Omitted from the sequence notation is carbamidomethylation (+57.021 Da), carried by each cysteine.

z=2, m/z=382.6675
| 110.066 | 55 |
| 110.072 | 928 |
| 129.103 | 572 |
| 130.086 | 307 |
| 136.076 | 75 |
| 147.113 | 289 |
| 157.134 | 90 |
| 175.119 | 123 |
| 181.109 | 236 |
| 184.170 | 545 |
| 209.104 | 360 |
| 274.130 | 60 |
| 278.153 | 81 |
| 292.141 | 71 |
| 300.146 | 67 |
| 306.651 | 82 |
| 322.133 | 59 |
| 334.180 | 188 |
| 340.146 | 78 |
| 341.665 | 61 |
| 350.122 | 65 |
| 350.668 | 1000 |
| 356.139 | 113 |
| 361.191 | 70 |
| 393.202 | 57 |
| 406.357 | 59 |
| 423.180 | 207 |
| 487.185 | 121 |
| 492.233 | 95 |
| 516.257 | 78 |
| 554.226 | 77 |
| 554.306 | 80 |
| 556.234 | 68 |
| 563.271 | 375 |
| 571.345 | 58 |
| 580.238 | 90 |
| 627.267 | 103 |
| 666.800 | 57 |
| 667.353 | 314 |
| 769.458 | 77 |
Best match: HAMM[+15.9949]MK
ID confidence: moderate, 70%
Alternatives: HAM[+15.9949]MMK (very low, 30%)
The peaks do not settle the modification site.
Protein match: S-adenosylmethionine sensor upstream of mTORC1 (SAMTOR, Q1RMZ1)
Position in protein: 286-291
Taxon: Homo sapiens
Annotation for the first candidate: imm H at 110.07; y1-H2O at 129.10; y1-NH3 at 130.09; y1 at 147.11; a2 at 181.11; b2 at 209.10; y2 at 278.15; b3-H2O at 322.13; b3 at 340.15; int AMM[+15.9949] at 350.12; precursor-CH4SO++ at 350.67; y3-CH4SO at 361.19; b4-CH4SO at 423.18; b4 at 487.19; y4-CH4SO at 492.23; b5-CH4SO at 554.23; y4 at 556.23; y5-CH4SO at 563.27; y5 at 627.27

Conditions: The sample under study is from Homo sapiens. The protease here was trypsin. These are HCD spectra.